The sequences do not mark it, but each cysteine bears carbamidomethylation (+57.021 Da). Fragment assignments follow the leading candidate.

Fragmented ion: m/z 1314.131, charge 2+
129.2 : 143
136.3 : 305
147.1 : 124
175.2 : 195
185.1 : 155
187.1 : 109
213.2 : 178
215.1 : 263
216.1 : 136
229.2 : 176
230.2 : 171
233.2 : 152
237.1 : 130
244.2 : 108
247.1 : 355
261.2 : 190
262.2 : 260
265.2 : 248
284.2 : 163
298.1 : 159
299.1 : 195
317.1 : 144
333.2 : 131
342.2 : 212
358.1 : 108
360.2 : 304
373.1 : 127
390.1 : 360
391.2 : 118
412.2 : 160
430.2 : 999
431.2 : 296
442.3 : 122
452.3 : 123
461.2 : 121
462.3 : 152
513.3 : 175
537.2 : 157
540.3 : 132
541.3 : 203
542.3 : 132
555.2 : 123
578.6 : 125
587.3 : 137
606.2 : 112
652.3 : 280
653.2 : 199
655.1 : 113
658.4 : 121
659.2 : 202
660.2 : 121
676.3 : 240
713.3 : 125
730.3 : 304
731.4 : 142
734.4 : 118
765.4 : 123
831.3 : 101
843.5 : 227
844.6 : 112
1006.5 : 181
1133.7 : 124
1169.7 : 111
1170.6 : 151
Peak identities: y1 +K 147.1; y2 +D 262.2; y3 +A 333.2; y4 +P 430.2; y6 +TQ 659.2; y7 +A 730.3; y8 +L 843.5; y9 +Y 1006.5; y10 +Y 1169.7; b2 +YT 265.2; y1-H2O 129.2; y2-H2O 244.2; y4-H2O 412.2; y5-H2O 540.3; y5-NH3 541.3; y7-NH3 713.3; b2-H2O 247.1; b3-H2O 360.2; b4-H2O 461.2; b7-H2O 676.3; a2 237.1; y4 isotope 431.2; y7 isotope 731.4; y8 isotope 844.6
Best candidate: YTLTSGAPYEFDLYYLATQPADK (90%)
Mods: none
Chemical formula: C123H175N25O39
Explained intensity: 45%
Cleavages seen: 10 of 22
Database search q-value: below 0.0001
Observed mass: 2626.247 Da
Order taken from the database: Y1-T2, L3-L13, T18-Q19

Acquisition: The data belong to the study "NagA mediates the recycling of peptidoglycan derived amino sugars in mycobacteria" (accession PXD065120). The sample was taken from Mycolicibacterium smegmatis. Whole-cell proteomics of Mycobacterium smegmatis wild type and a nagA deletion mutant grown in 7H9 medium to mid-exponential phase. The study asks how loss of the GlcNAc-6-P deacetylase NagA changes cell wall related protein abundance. Sample details: material: whole cells; medium: Middlebrook 7H9; time: mid-exponential phase (OD600 0.8); genotype: nagA deletion mutant. Digestion of the proteins employed trypsin. The instrument used was Orbitrap Fusion. MS2 resolution: low (0.5 m/z tolerance).